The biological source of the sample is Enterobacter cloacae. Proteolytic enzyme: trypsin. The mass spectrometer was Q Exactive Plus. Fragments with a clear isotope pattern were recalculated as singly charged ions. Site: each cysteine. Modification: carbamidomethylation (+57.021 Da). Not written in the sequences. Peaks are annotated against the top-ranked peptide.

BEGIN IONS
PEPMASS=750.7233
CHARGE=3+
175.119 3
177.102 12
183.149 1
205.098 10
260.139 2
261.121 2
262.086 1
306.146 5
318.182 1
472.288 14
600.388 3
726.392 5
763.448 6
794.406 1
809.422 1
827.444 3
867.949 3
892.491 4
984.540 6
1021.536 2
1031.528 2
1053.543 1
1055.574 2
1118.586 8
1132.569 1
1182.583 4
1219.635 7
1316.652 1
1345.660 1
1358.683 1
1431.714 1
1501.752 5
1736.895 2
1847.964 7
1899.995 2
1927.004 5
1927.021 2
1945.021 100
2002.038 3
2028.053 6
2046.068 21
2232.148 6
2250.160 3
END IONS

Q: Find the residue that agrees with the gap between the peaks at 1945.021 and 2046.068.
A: The observed gap, 101.047, agrees with the residue mass of threonine (T), 101.048.

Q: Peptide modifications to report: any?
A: No, none to report.

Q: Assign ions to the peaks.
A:
y1 +R: 175.119
y4 +PTV: 472.288
y5 +K: 600.388
y6 +Y: 763.448
y7 +E: 892.491
y8 +E: 1021.536
y9 +P: 1118.586
y10 +T: 1219.635
y12 +PD: 1431.714
y13^2 +R: 794.406
y14^2 +F: 867.949
y15 +L: 1847.964
y16 +P: 1945.021
y17 +T: 2046.068
b2 +GF: 205.098
b3 +T: 306.146
b9: 1031.528
b12 +TPE: 1358.683
y11-18: 1316.652
y16-18: 1927.004
y17-18: 2028.053
a2: 177.102
precursor: 2250.160
int(PLFRPD): 726.392

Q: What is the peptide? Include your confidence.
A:
1. GFTPLFRPDTPEEYKPTVR - 0.99